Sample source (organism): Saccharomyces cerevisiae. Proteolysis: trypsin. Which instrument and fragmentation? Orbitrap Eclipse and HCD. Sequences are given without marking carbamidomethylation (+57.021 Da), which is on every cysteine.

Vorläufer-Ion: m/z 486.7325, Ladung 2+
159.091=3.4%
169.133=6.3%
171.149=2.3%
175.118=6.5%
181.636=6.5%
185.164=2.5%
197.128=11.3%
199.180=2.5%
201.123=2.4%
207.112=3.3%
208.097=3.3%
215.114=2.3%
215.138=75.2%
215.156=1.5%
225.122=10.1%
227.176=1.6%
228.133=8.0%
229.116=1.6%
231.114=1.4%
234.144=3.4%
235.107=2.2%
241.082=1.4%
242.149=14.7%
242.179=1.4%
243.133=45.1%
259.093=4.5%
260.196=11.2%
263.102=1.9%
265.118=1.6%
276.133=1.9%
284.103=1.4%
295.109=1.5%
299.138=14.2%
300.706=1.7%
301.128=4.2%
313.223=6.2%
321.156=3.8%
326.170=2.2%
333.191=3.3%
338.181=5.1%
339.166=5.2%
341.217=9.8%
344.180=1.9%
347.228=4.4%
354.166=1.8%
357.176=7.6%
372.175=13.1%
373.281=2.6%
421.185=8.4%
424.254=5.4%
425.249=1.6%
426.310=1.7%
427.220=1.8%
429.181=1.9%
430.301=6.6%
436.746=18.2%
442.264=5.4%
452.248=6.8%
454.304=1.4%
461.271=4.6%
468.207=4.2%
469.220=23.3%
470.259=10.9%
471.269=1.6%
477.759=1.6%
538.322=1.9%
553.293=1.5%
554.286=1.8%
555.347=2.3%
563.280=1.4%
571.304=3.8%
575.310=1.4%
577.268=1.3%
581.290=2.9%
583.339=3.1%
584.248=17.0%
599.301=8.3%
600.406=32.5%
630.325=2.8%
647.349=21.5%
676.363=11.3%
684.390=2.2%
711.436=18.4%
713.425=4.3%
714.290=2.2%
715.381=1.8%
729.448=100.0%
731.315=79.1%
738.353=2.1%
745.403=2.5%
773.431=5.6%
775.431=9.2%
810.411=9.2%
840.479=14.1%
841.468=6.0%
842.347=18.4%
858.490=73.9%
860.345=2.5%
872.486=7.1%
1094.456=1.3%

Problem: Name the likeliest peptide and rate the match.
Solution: LQFDMYR
Reliability: confident, 99%

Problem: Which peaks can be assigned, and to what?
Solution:
  731.315 y5
  469.220 y3
  842.347 y6-NH3
  584.248 y4
  242.149 b2
  225.122 b2-NH3
  421.185 y6-H2O++
  175.118 y1
  338.181 y2
  321.156 y2-NH3
  714.290 y5-NH3
Likely interfering peptide: IEEIGGLIK (2+), giving b2 243.133, y2 260.196, b3 372.175, y3 373.281, y4 430.301, b6 599.301, y6 600.406, y7 729.448, y8 858.490